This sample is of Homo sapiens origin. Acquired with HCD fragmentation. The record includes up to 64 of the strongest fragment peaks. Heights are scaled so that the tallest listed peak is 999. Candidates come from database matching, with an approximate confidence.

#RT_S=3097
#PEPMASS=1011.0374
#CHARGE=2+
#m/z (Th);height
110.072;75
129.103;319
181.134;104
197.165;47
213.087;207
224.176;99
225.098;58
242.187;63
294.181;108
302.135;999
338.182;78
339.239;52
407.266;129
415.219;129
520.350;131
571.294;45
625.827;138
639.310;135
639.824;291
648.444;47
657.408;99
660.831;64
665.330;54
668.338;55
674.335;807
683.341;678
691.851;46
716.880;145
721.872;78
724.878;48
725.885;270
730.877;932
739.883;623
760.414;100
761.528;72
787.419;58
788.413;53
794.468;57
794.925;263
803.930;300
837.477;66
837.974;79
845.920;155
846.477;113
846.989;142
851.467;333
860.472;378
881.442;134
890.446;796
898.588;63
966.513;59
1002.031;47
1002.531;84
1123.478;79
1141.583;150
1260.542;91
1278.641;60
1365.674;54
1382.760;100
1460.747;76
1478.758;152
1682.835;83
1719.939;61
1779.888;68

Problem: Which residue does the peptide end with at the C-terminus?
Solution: It is alanine (A).

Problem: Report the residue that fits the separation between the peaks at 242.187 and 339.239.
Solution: It works out to 97.052, which fits proline (P) (residue mass 97.053).

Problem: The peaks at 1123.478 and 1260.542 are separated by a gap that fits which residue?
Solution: Spacing 137.064 -> histidine (H), residue mass 137.059.

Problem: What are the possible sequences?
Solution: KLPPVLLHHTMDHSIPDA
Match confidence: high
Competing matches: -

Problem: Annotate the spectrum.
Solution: 302.135 is y3 | 415.219 is y4 | 639.310 is y6 | 1123.478 is y10 | 1260.542 is y11 | 1682.835 is y15 | 1779.888 is y16 | 890.446 is y16(2+) | 242.187 is b2 | 339.239 is b3 | 648.444 is b6 | 761.528 is b7 | 898.588 is b8 | 1382.760 is b12 | 760.414 is b13(2+) | 803.930 is b14(2+) | 1719.939 is b15 | 860.472 is b15(2+) | 966.513 is b17(2+) | 881.442 is y16-18(2+) | 224.176 is b2-18 | 794.925 is b14-18(2+) | 851.467 is b15-18(2+) | 1002.031 is prec-18(2+) | 1002.531 is prec-17(2+) | 213.087 is int(PD) | 225.098 is int(HS) | 294.181 is int(PPV) | 338.182 is int(HSI) | 407.266 is int(LPPV) | 520.350 is int(PPVLL) | 657.408 is int(PPVLLH) | 110.072 is imm. H

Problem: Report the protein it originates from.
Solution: Syntenin-2 (SDCBP2, Q9H190), residues 275 to 292.

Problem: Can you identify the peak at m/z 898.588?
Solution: The ion at m/z 898.588 is b8, corresponding to the first 8 residues (KLPPVLLH), charge 1+.

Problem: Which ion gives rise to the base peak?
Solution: m/z 302.135 is identified as y3, representing the last 3 residues (PDA), charge 1+.